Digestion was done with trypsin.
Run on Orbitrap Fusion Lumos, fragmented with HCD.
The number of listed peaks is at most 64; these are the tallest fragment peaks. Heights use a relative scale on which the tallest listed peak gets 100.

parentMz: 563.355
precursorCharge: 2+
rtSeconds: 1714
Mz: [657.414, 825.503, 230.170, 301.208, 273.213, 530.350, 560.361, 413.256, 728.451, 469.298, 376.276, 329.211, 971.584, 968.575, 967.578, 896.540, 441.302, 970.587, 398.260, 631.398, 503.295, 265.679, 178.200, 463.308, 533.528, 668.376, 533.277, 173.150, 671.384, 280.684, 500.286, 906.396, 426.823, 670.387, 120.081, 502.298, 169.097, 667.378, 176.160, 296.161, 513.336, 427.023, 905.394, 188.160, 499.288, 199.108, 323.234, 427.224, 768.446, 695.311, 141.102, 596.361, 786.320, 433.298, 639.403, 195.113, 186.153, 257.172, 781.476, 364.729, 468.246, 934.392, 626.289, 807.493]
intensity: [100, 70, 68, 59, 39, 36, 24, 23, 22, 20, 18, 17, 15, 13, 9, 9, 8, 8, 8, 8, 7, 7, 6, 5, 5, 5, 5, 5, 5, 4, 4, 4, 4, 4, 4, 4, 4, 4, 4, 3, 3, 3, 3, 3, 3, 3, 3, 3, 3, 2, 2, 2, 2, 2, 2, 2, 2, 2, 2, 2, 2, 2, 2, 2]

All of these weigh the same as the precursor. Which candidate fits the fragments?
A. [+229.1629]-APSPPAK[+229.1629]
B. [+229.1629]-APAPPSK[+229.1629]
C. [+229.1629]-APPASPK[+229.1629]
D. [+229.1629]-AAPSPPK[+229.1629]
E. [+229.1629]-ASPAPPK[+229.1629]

B, i.e. [+229.1629]-APAPPSK[+229.1629]. Match counts for b and y ions: 7 for A, 12 for B, 9 for C, 7 for D and 4 for E.

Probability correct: 99%
Assignments: {"y4": 657.41, "y6": 825.50, "whole tag": 230.17, "b1": 301.21, "a1": 273.21, "y3": 560.36, "y6++": 413.26, "y5": 728.45, "b3": 469.30, "y1": 376.28, "y4++": 329.21, "a3": 441.30, "b2": 398.26, "y2": 463.31, "int. PA": 169.10, "int. PA-CO": 141.10, "y4-H2O": 639.40, "int. PP": 195.11, "y5++": 364.73, "y6-H2O": 807.49}